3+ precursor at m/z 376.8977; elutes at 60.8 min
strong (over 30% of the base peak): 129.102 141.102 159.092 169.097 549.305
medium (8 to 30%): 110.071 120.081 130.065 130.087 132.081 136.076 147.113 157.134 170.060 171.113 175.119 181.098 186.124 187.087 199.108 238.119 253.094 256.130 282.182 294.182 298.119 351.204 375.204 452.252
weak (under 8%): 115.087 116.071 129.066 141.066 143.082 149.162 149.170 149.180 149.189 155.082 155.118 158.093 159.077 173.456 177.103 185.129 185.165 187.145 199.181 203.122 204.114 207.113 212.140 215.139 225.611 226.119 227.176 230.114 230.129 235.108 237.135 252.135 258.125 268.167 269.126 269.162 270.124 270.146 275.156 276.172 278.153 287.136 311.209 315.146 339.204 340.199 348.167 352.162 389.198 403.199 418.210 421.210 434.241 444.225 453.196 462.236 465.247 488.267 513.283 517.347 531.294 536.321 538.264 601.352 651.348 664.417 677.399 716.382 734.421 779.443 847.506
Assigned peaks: 147.113 = y1, 294.182 = y2, 351.204 = y3, 452.252 = y4, 549.305 = y5, 275.156 = y5++, 677.399 = y6, 339.204 = y6++, 734.421 = y7, 847.506 = y8, 169.097 = b2, 282.182 = b3, 129.102 = y1-H2O, 130.087 = y1-NH3, 276.172 = y2-H2O, 434.241 = y4-H2O, 531.294 = y5-H2O, 141.102 = a2, 238.119 = int PTG-H2O, 256.130 = int PTG, 403.199 = int PTGF, 120.081 = immonium F
Hits:
1. PALLGKPTGFK: 0.99
Molecular formula: C54H89N13O13 | Calculated mass: 1127.6703 Da | Precursor error: +0.9 ppm | Matched intensity: 48% | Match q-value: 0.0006 | Precursor neutral mass: 1127.671 Da | Termini: one end was not made by the enzyme

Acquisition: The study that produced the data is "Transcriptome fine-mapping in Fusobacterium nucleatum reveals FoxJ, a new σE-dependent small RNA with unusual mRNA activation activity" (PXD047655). Sampled organism(s): Fusobacterium nucleatum subsp. nucleatum ATCC 23726. Conditions of this sample: strain: ATCC 23726; material: cells; genome: NZ_CP028109.1. The digest was prepared with trypsin. Spectra were recorded on Orbitrap Fusion using HCD fragmentation.